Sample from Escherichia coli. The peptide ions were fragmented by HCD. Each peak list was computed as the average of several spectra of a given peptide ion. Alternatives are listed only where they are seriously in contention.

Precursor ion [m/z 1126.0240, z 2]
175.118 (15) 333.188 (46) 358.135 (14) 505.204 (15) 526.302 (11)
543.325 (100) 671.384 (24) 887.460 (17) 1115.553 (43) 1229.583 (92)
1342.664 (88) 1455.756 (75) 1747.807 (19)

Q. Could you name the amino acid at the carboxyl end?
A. Arginine, i.e. R.

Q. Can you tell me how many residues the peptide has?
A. Its length is 20 residues.

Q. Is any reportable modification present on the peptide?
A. Yes. To report: carbamidomethylation on C6 and dioxidation on V7.

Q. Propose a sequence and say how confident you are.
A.
1. FDGNAC[Carbamidomethyl]V[Dioxidation]LLNNNSEQPIGTR, almost certain

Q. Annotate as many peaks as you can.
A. 175.118 -> y1; 333.188 -> y3; 358.135 -> internal DGNA; 505.204 -> b5; 526.302 -> y5-NH3; 543.325 -> y5; 671.384 -> y6; 887.460 -> y8; 1115.553 -> y10; 1229.583 -> y11; 1342.664 -> y12; 1455.756 -> y13

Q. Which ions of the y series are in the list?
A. y1, y3, y5, y6, y8, y10, y11, y12 and y13.

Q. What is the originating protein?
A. Large ribosomal subunit protein uL14 (rplN, P0ADY3), residues 79 to 98.